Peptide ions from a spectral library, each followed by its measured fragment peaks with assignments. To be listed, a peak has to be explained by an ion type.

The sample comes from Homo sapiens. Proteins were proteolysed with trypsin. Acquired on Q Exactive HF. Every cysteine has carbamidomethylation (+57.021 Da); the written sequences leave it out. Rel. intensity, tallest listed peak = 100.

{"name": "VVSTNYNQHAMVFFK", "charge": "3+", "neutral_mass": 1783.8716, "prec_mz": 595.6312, "masses": [129.102,130.086,136.076,147.113,171.149,199.144,200.150,278.113,294.181,369.213,441.251,466.192,540.325,671.360,699.833,742.396,793.875,879.451,990.484,1007.515,1121.554], "heights": [20,15,5,23,100,28,6,5,27,11,22,6,9,9,5,17,15,19,7,5,12], "annotation": ["y1-H2O","y1-NH3","immonium Y","y1","a2","b2","b2 isotope","internal NY","y2","b4-H2O","y3","internal STNY","y4","y5","y11²⁺","y6","y13²⁺","y7","y8-NH3","y8","y9"]}
Est. probability: 99%

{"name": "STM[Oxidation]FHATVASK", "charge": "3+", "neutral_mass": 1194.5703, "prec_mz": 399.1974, "masses": [84.081,110.071,120.081,129.102,130.086,147.113,161.092,171.077,189.087,216.134,234.145,305.182,357.201,430.734,472.251,504.252,576.335,713.392], "heights": [97,44,93,100,47,78,42,16,21,15,45,28,28,18,20,35,37,28], "annotation": ["immonium K-NH3","immonium H","immonium F","y1-H2O","y1-NH3","y1","a2","b2-H2O","b2","y2-H2O","y2","y3","y7²⁺","y8²⁺","y9-CH4SO²⁺","y9²⁺","y6","y7"]}
Est. probability: 99%

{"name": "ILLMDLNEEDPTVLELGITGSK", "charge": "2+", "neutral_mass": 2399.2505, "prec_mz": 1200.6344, "masses": [199.180,227.175,291.166,340.259,360.158,392.211,455.285,472.202,562.317,586.324,675.402,804.445,917.527,1186.552,1214.691,1329.729,1587.803,1701.852,1814.918,1929.939], "heights": [23,64,13,33,18,33,16,11,44,36,35,30,43,12,100,46,28,28,15,17], "annotation": ["a2","b2","y3","b3","internal LMD","y4","internal VLEL","internal DLNE","y6","b5","y7","y8","y9","b10","y12","y13","y15","y16","y17","y18"]}
Est. probability: 99%